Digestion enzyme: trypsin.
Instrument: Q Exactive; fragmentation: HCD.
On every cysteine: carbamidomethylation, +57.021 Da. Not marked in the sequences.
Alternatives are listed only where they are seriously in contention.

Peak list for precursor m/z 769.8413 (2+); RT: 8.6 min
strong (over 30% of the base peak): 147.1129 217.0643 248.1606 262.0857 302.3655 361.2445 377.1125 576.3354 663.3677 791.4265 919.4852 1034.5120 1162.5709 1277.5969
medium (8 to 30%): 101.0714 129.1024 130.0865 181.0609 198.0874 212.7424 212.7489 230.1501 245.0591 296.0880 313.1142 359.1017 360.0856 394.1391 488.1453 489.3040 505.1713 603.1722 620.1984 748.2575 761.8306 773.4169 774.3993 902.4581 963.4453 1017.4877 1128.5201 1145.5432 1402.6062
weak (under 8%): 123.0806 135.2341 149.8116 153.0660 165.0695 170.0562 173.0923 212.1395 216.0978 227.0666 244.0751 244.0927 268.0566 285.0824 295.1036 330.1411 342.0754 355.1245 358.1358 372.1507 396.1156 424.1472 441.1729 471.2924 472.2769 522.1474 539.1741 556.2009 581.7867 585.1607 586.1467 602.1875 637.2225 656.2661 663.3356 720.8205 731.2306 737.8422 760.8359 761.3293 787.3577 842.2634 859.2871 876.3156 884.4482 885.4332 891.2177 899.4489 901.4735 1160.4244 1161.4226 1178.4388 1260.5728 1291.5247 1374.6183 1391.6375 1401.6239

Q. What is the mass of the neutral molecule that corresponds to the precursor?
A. The neutral mass is 1537.668 Da, from (m/z − 1.00728) × 2.

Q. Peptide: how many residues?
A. 13 amino acid residues.

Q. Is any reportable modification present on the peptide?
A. Reportable modification: yes; oxidation on M1.

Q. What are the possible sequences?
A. M(ox)NDQDQQSSQITK
ID confidence: 0.99
Competing matches: nothing close

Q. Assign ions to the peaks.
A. {"248.16": "y2", "663.37": "y6", "262.09": "b2", "1034.51": "y9", "377.11": "b3", "361.24": "y3", "791.43": "y7", "147.11": "y1", "1277.60": "y11", "919.49": "y8", "576.34": "y5", "1162.57": "y10", "902.46": "y8-NH3", "620.20": "b5", "360.09": "b3-NH3", "1145.54": "y10-NH3", "129.10": "y1-H2O", "505.17": "b4", "198.09": "b2-CH4SO", "245.06": "b2-NH3", "489.30": "y4", "774.40": "y7-NH3", "313.11": "b3-CH4SO", "101.07": "Imm-Q", "230.15": "y2-H2O", "130.09": "y1-NH3", "603.17": "b5-NH3", "748.26": "b6", "1017.49": "y9-NH3", "359.10": "b3-H2O", "488.15": "b4-NH3", "761.83": "precursor-NH3++ isotope", "773.42": "y7-H2O", "761.33": "precursor-NH3++", "876.32": "b7", "1391.64": "y12", "216.10": "QS internal", "244.09": "DQ internal", "731.23": "b6-NH3", "244.08": "b2-H2O", "901.47": "y8-H2O", "472.28": "y4-NH3", "1260.57": "y11-NH3", "737.84": "precursor-CH4SO++", "556.20": "b5-CH4SO", "859.29": "b7-NH3", "602.19": "b5-H2O", "1178.44": "b10", "471.29": "y4-H2O", "1161.42": "b10-NH3", "358.14": "NDQ internal", "441.17": "b4-CH4SO", "1374.62": "y12-NH3", "372.15": "QDQ internal", "1160.42": "b10-H2O", "760.84": "precursor-H2O++", "1291.52": "b11", "581.79": "y10++"}

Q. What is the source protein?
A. RNA polymerase sigma factor RpoD (rpoD, A0A2S6F425), residues 5 to 17; it is shared, with other genes numbering 1.

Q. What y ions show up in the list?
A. y1, y2, y3, y4, y5, y6, y7, y8, y9, y10, y11 and y12.